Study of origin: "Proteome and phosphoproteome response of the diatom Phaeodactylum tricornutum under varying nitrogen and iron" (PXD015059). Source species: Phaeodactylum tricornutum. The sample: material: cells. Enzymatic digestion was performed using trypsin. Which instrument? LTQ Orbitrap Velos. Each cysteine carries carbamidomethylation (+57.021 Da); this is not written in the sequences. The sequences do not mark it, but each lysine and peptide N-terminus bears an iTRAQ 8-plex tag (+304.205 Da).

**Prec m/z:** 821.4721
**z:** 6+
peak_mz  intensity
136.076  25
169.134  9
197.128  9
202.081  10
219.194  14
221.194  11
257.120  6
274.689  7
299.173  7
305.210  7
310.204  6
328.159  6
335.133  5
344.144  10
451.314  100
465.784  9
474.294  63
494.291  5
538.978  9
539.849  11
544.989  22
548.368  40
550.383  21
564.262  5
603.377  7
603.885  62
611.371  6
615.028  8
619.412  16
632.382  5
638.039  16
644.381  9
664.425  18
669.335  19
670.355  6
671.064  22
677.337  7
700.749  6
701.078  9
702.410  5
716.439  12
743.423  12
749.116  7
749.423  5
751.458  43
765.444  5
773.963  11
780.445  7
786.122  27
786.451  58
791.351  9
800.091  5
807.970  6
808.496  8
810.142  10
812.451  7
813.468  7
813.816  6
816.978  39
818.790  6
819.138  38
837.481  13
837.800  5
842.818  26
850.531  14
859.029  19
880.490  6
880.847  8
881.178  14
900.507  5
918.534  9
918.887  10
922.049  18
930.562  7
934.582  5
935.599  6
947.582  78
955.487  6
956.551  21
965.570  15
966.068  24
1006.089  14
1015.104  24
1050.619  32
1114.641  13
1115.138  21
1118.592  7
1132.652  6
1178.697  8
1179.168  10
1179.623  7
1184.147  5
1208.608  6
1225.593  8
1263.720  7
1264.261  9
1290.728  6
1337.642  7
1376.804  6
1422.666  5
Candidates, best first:
#1 EVLKQPQNSPLSVAQQVALIYTGINGYLDDLPVSNVK (probable)
Modified residues: only the fixed ones
Share of listed intensity explained: 54%
Cleavages seen: 21 of 36
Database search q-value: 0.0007
Protein match: ATP synthase subunit alpha, chloroplastic (atpA, A0T0F1)
Measured neutral mass: 4922.789 Da
Stretches of unproven order: E1-K4, P6-Q7, N8-S9, P10-L11, V17-A18, Y21-N25, G26-Y27, D29-L31
Identified fragments: 451.314 y1 | 550.383 y2 | 664.425 y3 | 751.458 y4 | 850.531 y5 | 947.582 y6 | 474.294 y6(2+) | 1290.728 y9 | 702.410 y10(2+) | 812.451 y12(2+) | 539.849 b4(2+) | 603.885 b5(2+) | 716.439 b7(2+) | 816.978 b9(2+) | 922.049 b11(2+) | 965.570 b12(2+) | 1015.104 b13(2+) | 1050.619 b14(2+) | 1114.641 b15(2+) | 1178.697 b16(2+) | 1263.720 b18(2+) | 1376.804 b20(2+) | 930.562 y6-17 | 465.784 y6-17(2+) | 807.970 b9-18(2+) | 956.551 b12-18(2+) | 1006.089 b13-18(2+) | 169.134 int. PV-28 | 197.128 int. PV | 202.081 int. NS | 299.173 int. VAQ | 328.159 int. AQQ | 335.133 int. NGY | 344.144 int. LDD | 136.076 Y immonium | 305.210 tag ion | 966.068 b12(2+) isotope | 1115.138 b15(2+) isotope